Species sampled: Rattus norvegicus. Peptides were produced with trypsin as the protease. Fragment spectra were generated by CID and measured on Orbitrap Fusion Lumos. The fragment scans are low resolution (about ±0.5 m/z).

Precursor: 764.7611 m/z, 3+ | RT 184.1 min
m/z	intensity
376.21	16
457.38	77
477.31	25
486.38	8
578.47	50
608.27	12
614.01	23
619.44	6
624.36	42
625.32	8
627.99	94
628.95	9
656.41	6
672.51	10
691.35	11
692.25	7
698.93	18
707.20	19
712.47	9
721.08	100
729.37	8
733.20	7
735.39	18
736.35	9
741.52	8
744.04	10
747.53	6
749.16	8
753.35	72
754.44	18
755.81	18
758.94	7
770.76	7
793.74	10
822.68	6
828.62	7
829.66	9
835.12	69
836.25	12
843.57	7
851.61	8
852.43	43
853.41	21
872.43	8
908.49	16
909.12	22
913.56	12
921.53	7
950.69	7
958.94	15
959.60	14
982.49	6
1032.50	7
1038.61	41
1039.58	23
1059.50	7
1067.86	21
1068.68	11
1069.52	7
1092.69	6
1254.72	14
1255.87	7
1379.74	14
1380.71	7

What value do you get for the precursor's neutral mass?
A neutral mass of 2291.261 Da follows from (m/z − 1.00728) × 3.

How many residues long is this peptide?
Residues: 15.

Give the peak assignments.
376.21 is y(1)+, 457.38 is b(6)++, 477.31 is y(2)+, 578.47 is b(8)++, 624.36 is y(3)+, 625.32 is y(3)+ 13C, 627.99 is b(9)++, 721.08 is b(10)++, 735.39 is y(4)-H2O+, 753.35 is y(4)+, 754.44 is y(4)+ 13C, 758.94 is parent-H2O+++, 835.12 is b(12)++, 852.43 is y(5)+, 853.41 is y(5)+ 13C, 908.49 is b(13)++, 913.56 is b(6)+, 958.94 is b(14)++, 1038.61 is y(6)+, 1039.58 is y(6)+ 13C, 1254.72 is b(9)+, 1255.87 is b(9)+ 13C, 1379.74 is y(9)+, 1380.71 is y(9)+ 13C

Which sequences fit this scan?
[+229.1629]-RIEGLDQNVWVEFTK[+229.1629] (0.99)

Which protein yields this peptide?
Kynurenine--oxoglutarate transaminase 3 (Kyat3, Q58FK9), residues 44 to 58 (shared; other genes: 1).

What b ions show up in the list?
b6, b8, b9, b10, b12, b13 and b14.

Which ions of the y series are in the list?
y1, y2, y3, y4, y5, y6 and y9.